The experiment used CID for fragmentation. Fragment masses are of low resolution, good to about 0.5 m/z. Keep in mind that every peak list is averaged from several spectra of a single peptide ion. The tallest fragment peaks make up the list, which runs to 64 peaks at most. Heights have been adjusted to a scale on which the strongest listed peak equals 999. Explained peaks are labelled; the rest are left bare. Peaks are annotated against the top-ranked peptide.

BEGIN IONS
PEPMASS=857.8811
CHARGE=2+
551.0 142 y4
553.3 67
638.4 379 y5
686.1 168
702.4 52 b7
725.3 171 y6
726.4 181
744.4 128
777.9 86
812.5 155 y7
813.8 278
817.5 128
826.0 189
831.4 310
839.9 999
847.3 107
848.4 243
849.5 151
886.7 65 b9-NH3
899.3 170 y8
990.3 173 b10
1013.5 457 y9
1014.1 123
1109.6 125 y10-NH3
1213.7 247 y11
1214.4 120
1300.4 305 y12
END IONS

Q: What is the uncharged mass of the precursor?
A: The neutral mass is 1713.748 Da, from (m/z − 1.00728) × 2.

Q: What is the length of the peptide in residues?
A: It contains 16 residues.

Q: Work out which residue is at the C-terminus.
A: R, arginine.

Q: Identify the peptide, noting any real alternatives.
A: {"LDVSSSLNSSSSNM(ox)DR": "99%"}

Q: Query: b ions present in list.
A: b7 and b10.

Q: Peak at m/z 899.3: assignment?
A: The signal at m/z 899.3 corresponds to y8, namely the last 8 residues (SSSSNMDR), charge 1+.

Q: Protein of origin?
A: Serine/arginine (SR)-type shuttling mRNA binding protein (hrb1, Q9P3U1), residues 18 to 33.